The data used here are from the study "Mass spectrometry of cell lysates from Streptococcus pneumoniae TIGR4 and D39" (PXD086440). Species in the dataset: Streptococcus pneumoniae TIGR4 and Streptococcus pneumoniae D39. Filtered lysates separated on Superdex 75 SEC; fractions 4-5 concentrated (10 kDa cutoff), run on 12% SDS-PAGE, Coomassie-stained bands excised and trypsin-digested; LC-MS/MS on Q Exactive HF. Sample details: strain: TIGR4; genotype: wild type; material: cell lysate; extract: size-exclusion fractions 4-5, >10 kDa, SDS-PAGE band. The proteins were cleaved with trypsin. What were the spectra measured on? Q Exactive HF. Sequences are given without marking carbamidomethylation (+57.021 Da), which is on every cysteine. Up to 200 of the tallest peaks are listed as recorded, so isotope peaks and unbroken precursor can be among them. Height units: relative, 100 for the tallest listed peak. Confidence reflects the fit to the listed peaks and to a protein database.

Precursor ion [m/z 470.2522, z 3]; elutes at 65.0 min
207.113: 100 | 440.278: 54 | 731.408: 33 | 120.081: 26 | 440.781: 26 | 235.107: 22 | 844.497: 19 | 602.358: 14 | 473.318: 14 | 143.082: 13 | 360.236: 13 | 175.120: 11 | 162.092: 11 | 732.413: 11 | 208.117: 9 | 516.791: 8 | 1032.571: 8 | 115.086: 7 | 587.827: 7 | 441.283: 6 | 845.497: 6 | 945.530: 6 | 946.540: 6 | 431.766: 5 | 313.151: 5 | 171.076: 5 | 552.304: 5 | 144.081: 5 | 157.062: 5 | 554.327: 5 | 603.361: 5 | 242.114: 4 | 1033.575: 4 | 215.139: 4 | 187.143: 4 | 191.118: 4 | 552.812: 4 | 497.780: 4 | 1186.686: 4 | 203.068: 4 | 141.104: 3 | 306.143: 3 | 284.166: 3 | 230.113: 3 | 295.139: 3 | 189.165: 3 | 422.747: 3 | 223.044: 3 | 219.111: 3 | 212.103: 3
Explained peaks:
* 175.120 = y1 +R
* 360.236 = y3 +GK
* 473.318 = y4 +I
* 602.358 = y5 +E
* 731.408 = y6 +E
* 844.497 = y7 +L
* 422.747 = y7++
* 945.530 = y8 +T
* 1032.571 = y9 +S
* 516.791 = y9++
* 552.304 = y10++ +A
* 587.827 = y11++ +A
* 235.107 = b2 +SF
* 306.143 = b3 +A
* 207.113 = a2
* 115.086 = internal AA-CO
* 143.082 = internal AA
* 187.143 = internal TL-CO
* 191.118 = internal FA-CO
* 212.103 = internal AAS-H2O
* 215.139 = internal TL
* 219.111 = internal FA
* 230.113 = internal AAS
* 120.081 = Imm-F
* 208.117 = a2 13C
* 603.361 = y5 13C
* 732.413 = y6 13C
* 845.497 = y7 13C
* 946.540 = y8 13C
* 1033.575 = y9 13C
ID: SFAASTLEEIGKR
Confidence: 0.99
Modifications: none
Molecular formula: C61H101N17O21
Calculated monoisotopic mass: 1407.7358 Da
Explained intensity: 70%
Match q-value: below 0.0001
Source protein: DNA topoisomerase 4 subunit A (parC, P72525)
Protein positions: 519-531
Protein's organism: Streptococcus pneumoniae